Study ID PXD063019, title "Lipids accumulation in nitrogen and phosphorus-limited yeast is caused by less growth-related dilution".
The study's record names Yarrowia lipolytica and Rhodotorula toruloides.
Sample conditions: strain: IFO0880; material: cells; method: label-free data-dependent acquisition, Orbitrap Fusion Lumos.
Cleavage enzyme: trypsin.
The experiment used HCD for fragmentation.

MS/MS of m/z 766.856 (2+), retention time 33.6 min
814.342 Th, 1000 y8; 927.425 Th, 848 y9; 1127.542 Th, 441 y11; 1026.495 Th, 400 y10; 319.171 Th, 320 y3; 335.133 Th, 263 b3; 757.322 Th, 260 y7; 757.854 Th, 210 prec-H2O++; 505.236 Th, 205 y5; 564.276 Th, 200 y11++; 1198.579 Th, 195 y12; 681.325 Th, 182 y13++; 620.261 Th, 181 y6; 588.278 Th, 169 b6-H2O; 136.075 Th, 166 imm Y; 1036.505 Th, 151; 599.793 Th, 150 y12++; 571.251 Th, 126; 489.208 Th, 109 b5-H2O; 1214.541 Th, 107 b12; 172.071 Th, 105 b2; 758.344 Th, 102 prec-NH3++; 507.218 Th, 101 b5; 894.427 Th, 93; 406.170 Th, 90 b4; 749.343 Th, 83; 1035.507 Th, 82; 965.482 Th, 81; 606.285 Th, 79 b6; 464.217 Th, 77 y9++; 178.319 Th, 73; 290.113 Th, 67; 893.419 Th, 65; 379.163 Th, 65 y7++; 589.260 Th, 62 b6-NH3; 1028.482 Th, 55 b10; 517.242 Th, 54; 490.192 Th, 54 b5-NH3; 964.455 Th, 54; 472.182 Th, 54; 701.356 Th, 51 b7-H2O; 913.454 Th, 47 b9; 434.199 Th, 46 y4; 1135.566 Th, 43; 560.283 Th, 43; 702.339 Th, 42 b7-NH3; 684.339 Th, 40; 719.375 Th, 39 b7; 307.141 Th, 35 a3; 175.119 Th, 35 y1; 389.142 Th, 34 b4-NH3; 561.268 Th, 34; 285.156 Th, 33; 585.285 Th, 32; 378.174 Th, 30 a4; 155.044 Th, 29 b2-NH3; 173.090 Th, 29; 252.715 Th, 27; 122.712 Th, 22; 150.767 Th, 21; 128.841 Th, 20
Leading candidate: GNYATVIGHDADSGR [0.99]
PTMs: none | Formula: C63H97N21O24 | Calculated mass: 1531.7015 Da | Explained intensity: 83% | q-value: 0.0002 | Neutral mass: 1531.697 Da | Order not fixed by the main ion series: G1-N2, S13-G14